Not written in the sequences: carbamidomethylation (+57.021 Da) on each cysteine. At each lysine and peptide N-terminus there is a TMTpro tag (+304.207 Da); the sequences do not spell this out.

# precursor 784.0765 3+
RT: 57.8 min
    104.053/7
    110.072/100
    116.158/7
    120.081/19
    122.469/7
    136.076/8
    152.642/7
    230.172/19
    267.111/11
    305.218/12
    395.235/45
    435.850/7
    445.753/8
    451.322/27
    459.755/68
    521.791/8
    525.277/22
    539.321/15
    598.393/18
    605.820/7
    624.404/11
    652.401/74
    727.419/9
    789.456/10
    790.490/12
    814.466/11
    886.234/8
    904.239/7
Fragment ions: immonium H = 110.072 | b3 = 652.401 | b5(2+) = 459.755 | b4(2+) = 395.235 | y1 = 451.322 | b6(2+) = 525.277 | immonium F = 120.081 | y2 = 598.393 | b2 = 539.321 | cleaved tag = 305.218 | a3 = 624.404 | y4 = 814.466 | internal HE = 267.111 | b4 = 789.456 | immonium M = 104.053
Leading candidate: FSLHEMLNEMSEFK - very high
Modifications: only the fixed ones; Chemical formula: C93[13C]14H166N20[15N]4O30S2; Error: +3.5 ppm; Share of listed intensity explained: 80%; Backbone bonds with an ion: 8 of 13; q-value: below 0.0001; Residues the ladder does not order: F1-S2, L7-M10, S11-E12

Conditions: This sample is of Mus musculus origin. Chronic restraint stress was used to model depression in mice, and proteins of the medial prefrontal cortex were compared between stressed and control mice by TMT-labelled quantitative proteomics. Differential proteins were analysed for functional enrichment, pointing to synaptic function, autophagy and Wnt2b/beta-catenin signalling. Conditions of this sample: material: medial prefrontal cortex. The peptides result from digestion with trypsin. Mass spectrometer: Orbitrap Fusion Lumos.